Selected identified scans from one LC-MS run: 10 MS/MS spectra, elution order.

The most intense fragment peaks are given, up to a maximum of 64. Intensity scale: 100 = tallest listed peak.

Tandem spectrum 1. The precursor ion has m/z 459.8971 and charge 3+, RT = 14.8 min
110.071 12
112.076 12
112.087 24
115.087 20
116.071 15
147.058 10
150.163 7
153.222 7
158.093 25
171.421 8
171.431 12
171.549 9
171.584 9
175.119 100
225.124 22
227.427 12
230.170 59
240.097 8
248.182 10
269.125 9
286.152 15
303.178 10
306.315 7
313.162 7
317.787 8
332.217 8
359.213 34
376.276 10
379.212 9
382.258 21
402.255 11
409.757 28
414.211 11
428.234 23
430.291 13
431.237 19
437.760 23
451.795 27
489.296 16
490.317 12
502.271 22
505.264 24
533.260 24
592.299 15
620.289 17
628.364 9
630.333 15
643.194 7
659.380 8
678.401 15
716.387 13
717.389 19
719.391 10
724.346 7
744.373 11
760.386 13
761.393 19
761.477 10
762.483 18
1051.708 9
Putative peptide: [+229.1629]-EC[+71.0371]SQQAQQR, 90%
Fragment annotation:
112.087  R-17 immonium
158.093  y1-17
175.119  y1
230.170  whole tag
286.152  y2-17
303.178  y2
359.213  b1
414.211  y3-17
431.237  y3
502.271  y4
505.264  a2
533.260  b2
592.299  a3
620.289  b3
630.333  y5

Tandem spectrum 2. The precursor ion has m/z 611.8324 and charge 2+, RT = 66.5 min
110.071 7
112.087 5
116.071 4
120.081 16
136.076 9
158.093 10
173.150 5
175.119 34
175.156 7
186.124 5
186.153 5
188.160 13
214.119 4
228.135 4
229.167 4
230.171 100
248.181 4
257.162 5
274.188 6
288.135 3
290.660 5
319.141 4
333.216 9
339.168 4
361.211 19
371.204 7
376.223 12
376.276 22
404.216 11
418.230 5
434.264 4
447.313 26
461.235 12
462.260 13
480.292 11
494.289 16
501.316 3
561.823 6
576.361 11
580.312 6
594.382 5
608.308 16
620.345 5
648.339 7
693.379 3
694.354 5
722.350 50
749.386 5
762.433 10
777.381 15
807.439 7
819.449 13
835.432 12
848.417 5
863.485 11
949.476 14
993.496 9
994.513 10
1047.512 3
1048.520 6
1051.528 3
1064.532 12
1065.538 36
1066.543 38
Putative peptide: [+229.1629]-C[+71.0371]GFNINVR, 90%
Fragment annotation:
112.087  R-17 immonium
120.081  F immonium
158.093  y1-17
175.119  y1
230.171  whole tag
257.162  y2-17
274.188  y2
319.141  internal-GFN
371.204  y3-17
376.223  a1
404.216  b1
461.235  b2
501.316  y4
580.312  a3
608.308  b3
694.354  a4
722.350  b4
762.433  y6
807.439  a5
819.449  y7
835.432  b5
949.476  b6

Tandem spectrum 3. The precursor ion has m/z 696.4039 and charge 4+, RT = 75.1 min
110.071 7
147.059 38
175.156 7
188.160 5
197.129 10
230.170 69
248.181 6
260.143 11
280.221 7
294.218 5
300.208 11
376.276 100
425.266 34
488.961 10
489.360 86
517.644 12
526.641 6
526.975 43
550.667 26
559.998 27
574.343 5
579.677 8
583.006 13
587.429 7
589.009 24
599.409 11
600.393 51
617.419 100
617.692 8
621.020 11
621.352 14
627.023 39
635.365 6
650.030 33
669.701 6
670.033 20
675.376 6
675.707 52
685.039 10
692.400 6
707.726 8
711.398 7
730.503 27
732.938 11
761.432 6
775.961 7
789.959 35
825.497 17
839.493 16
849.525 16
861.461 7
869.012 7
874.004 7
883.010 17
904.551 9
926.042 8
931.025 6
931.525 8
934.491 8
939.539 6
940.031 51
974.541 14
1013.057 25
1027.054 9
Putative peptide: [+229.1629]-K[+229.1629]FDEK[+229.1629]ENVSNC[+71.0371]IQLK[+229.1629], 90%
Fragment annotation:
230.170  whole tag
294.218  b1^2
376.276  y1
425.266  b3^2
488.961  b6^3
489.360  y2
526.975  b7^3
559.998  b8^3
587.429  b1
589.009  b9^3
599.409  y3-18
600.393  y3-17
617.419  y3
627.023  b10^3
685.039  b11^3
730.503  y4
732.938  b6^2
789.959  b7^2
839.493  b8^2
849.525  b3
874.004  b9-18^2
883.010  b9^2
904.551  y5
931.025  b10-18^2
931.525  b10-17^2
940.031  b10^2
1027.054  b11^2

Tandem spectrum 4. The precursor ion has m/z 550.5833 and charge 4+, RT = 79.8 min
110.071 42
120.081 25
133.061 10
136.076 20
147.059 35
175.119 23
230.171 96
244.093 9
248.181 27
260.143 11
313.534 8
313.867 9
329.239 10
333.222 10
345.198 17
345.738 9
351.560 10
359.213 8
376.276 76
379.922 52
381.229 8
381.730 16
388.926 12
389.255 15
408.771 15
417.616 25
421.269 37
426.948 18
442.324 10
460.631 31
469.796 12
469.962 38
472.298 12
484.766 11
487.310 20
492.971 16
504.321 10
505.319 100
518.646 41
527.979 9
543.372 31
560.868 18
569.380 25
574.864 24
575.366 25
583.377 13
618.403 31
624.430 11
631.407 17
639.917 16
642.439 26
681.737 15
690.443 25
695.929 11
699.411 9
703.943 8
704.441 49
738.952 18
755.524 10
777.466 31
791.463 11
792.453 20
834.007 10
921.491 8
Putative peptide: [+229.1629]-DK[+229.1629]RPPILEC[+71.0371]LEK[+229.1629], 90%
Fragment annotation:
230.171  whole tag
345.198  b1
351.560  b5^3
376.276  y1
389.255  b6^3
421.269  b3-17^2
426.948  b7^3
469.796  b4-17^2
469.962  b8^3
487.310  y2-18
505.319  y2
527.979  b9^3
574.864  b6-17^2
575.366  b6-17^2+i
583.377  b6^2
618.403  y3
631.407  b7-17^2
639.917  b7^2
695.929  b8-17^2
704.441  b8^2
791.463  b9^2
792.453  y4
921.491  y5

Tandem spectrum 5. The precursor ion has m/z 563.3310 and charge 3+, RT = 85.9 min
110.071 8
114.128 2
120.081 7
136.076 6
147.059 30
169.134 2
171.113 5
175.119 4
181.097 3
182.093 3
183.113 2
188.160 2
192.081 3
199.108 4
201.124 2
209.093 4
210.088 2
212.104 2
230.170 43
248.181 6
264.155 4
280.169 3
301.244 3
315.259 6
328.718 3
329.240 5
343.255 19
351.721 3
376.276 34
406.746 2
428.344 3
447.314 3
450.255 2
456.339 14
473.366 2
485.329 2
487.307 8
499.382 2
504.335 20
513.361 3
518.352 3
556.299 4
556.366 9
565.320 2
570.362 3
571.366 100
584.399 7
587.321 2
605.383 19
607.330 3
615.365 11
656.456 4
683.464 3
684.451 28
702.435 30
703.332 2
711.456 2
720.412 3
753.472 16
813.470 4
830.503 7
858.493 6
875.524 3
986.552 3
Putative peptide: [+229.1629]-LIDLC[+71.0371]QPTQK[+229.1629], 90%
Fragment annotation:
171.113  internal-PT-28
181.097  internal-PT-18
199.108  internal-PT
230.170  whole tag
315.259  a1
343.255  b1
351.721  y4^2
376.276  y1
406.746  y5-18^2
428.344  a2
456.339  b2
487.307  y2-17
504.335  y2
571.366  b3
605.383  y3
656.456  a4
684.451  b4
702.435  y4
813.470  y5-17
830.503  a5
858.493  b5
986.552  b6

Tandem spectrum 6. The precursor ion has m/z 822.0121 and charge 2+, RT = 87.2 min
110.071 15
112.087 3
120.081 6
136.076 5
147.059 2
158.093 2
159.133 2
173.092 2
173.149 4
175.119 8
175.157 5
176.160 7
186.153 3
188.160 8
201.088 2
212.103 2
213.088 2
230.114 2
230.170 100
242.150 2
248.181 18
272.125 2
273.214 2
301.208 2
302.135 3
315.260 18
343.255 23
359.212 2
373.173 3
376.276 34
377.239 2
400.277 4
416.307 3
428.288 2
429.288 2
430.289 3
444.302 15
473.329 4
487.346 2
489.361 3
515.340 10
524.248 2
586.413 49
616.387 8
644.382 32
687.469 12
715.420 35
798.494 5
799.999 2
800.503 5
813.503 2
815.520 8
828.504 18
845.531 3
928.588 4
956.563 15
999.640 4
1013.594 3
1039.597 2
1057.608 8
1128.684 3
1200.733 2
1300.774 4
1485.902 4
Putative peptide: (+229.16)-LTAEAIQTPLK(+229.16), 99%
Fragment annotation:
173.092  internal-TA
201.088  internal-AE
212.103  internal-QT-18
230.114  internal-QT
230.170  whole tag
242.150  internal-IQ
272.125  internal-AEA
302.135  internal-TAE
315.260  a1
343.255  b1
373.173  internal-TAEA
376.276  y1
416.307  a2
444.302  b2
487.346  a3
489.361  y2
515.340  b3
586.413  y3
616.387  a4
644.382  b4
715.420  b5
798.494  y5-17
800.503  a6
813.503  p-17^2
815.520  y5
828.504  b6
956.563  b7
999.640  y7
1039.597  b8-18
1057.608  b8
1128.684  y8
1300.774  y10

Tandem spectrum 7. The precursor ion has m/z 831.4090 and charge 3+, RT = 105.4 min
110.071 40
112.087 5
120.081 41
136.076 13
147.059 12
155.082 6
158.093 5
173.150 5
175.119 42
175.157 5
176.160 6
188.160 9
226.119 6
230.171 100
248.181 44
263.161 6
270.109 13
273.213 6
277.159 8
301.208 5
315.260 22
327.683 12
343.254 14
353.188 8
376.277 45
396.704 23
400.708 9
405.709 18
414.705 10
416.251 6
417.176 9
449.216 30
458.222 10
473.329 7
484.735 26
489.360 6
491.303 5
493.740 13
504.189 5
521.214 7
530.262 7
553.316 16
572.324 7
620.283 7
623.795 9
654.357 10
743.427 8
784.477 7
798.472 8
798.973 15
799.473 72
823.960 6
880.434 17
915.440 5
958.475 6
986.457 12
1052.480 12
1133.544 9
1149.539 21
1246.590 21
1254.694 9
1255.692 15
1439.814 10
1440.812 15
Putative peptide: [+229.1629]-WHTC[+71.0371]SAFLPPGDFLVC[+71.0371]GDR, 90%
Fragment annotation:
110.071  H immonium
112.087  R-17 immonium
120.081  F immonium
155.082  internal-PG
158.093  y1-17
175.119  y1
230.171  whole tag
270.109  internal-PGD
277.159  b2^2
327.683  b3^2
414.705  b4^2
416.251  b1
417.176  internal-PGDF
449.216  b5-18^2
458.222  b5^2
484.735  b6-18^2
493.740  b6^2
504.189  y4-17
521.214  y4
530.262  internal-PGDFL
620.283  y5
623.795  y11^2
654.357  b3
880.434  y7
915.440  b5
1052.480  y9
1133.544  b7
1149.539  y10
1246.590  y11

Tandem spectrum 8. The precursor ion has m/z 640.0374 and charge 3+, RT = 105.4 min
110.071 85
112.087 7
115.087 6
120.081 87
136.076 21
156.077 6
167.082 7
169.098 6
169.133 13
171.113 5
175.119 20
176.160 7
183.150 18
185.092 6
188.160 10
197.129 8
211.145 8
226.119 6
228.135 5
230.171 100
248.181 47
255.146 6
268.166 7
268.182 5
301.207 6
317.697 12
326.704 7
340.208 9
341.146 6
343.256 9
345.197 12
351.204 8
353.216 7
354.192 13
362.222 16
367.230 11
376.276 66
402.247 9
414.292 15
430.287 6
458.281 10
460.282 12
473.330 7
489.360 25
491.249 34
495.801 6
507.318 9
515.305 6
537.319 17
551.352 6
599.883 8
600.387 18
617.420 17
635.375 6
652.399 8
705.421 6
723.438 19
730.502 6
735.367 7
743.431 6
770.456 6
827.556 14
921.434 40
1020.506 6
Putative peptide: [+229.1629]-SC[+71.0371]PFADVAPLQLK[+229.1629], 90%
Fragment annotation:
120.081  F immonium
230.171  whole tag
268.166  internal-VAP
376.276  y1
489.360  y2
491.249  b2
600.387  y3-17
617.420  y3
705.421  y11-18^2
730.502  y4
735.367  b4
827.556  y5
921.434  b6
1020.506  b7

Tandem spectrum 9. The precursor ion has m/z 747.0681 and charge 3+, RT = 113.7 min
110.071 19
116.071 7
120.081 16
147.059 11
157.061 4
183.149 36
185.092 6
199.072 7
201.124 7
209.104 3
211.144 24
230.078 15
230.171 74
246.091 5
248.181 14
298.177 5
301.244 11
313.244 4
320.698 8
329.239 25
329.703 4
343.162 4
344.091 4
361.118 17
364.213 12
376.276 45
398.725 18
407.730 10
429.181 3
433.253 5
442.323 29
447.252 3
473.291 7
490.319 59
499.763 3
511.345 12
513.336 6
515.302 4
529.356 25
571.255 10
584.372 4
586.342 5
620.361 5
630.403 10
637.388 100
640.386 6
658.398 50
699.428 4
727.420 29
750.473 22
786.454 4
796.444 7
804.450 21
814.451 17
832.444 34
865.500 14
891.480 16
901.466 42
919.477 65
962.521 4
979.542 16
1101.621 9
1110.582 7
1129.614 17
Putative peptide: [+229.1629]-VLSEC[+71.0371]SPLMNDIFNK[+229.1629], 90%
Fragment annotation:
120.081  F immonium
183.149  internal-PL-28
185.092  internal-SP
201.124  internal-LS
211.144  internal-PL
230.078  internal-ND
230.171  whole tag
246.091  internal-MN
298.177  internal-SPL
301.244  a1
329.239  b1
343.162  internal-NDI
361.118  internal-MND
376.276  y1
433.253  y5^2
442.323  b2
473.291  y2-17
490.319  y2
511.345  b3-18
529.356  b3
571.255  internal-PLMND
620.361  y3-17
630.403  a4
637.388  y3
640.386  b4-18
658.398  b4
750.473  y4
804.450  a5
832.444  b5
865.500  y5
891.480  a6
901.466  b6-18
919.477  b6
962.521  y6-17
979.542  y6
1101.621  a8
1110.582  y7
1129.614  b8

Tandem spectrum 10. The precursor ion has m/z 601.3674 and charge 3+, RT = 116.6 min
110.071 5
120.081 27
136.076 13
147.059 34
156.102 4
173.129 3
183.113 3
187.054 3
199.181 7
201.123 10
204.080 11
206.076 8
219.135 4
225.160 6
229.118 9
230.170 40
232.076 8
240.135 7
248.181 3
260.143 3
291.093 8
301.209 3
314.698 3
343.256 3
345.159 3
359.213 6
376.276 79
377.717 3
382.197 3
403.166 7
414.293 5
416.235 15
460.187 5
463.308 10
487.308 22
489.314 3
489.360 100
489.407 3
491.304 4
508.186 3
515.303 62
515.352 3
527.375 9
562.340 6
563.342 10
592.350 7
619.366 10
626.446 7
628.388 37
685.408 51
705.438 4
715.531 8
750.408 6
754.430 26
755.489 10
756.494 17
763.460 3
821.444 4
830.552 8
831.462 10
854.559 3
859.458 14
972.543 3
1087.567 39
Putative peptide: [+229.1629]-EGVIGC[+71.0371]LDLILK[+229.1629], 90%
Fragment annotation:
201.123  internal-LD-28
204.080  internal-GC[+71.0371]-28
229.118  internal-LD
230.170  whole tag
232.076  internal-GC[+71.0371]
345.159  internal-IGC[+71.0371]
359.213  b1
376.276  y1
403.166  internal-C[+71.0371]LD
416.235  b2
460.187  internal-GC[+71.0371]LD
487.308  a3
489.360  y2
515.303  b3
628.388  b4
685.408  b5
715.531  y4
830.552  y5
831.462  a6
859.458  b6
972.543  b7
1087.567  b8
Looks chimeric with: (+229.16)-ALLVEVQLLESK(+229.16) [z=3] - b2 414.293, y2 463.308, b3 527.375, y3 592.350, b4 626.446, y4 705.438, b5 755.489, b6 854.559

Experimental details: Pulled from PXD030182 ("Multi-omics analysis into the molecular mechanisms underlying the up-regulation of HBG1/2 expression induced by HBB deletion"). Taxonomy: Homo sapiens. The study asks how homozygous knockout of HBB in the human erythroid progenitor cell line HUDEP2 leads to up-regulation of HBG1/2 (fetal globin). Wild-type and HBB-knockout cells (three biological replicates each) were compared by ATAC-seq, RNA-seq, TMT-labelled proteomics and TiO2-enriched phosphoproteomics. FASP trypsin digestion, 6-plex TMT labelling, HPLC peptide fractionation, TiO2 phosphopeptide enrichment; nano-LC (EASY-nLC 1000) C18 gradient with formic acid/acetonitrile, Orbitrap Exploris 480, DDA top-15 HCD. Recorded for this sample: strain: HUDEP2; material: cells; mixed conditions: wild type and HBB knockout. Proteins were cut into peptides with trypsin. Fragmentation technique: HCD.